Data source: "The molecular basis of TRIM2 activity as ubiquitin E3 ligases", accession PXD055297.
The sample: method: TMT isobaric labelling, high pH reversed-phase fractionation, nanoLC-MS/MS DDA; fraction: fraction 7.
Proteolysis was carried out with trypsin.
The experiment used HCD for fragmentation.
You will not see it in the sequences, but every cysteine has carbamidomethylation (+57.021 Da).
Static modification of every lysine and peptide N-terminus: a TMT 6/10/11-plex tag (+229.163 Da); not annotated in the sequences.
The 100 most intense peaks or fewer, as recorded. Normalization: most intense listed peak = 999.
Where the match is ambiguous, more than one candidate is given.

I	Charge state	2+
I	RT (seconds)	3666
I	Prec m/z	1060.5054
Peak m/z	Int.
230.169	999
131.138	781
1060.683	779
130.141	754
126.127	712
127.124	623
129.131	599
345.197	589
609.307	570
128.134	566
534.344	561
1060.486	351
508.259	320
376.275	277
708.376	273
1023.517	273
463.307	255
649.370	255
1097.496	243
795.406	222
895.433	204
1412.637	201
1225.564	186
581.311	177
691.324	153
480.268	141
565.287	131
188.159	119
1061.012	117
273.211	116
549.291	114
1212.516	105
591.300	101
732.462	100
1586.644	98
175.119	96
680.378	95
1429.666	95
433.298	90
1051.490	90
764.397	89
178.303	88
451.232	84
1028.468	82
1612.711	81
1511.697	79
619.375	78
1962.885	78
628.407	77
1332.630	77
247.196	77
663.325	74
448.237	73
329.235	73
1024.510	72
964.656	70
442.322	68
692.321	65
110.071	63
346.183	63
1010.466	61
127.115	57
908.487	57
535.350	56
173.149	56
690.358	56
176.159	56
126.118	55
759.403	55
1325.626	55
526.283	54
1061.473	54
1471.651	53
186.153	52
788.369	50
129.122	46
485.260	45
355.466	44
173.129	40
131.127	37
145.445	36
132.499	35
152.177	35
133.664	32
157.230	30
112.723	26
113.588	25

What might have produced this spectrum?
DYTVSLDSDMDDASK
How sure: 0.99

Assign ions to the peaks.
126.118 is reporter; 126.127 is reporter; 127.124 is reporter; 128.134 is reporter; 129.131 is reporter; 130.141 is reporter; 131.138 is reporter; 230.169 is intact tag; 345.197 is b1; 376.275 is y1; 463.307 is y2; 480.268 is a2; 508.259 is b2; 534.344 is y3; 535.350 is y3 13C; 581.311 is a3; 591.300 is b3-H2O; 609.307 is b3; 649.370 is y4; 680.378 is a4; 690.358 is b4-H2O; 708.376 is b4; 764.397 is y5; 795.406 is b5; 895.433 is y6; 908.487 is b6; 1010.466 is y7; 1023.517 is b7; 1097.496 is y8; 1212.516 is y9; 1412.637 is y11; 1471.651 is b11; 1511.697 is y12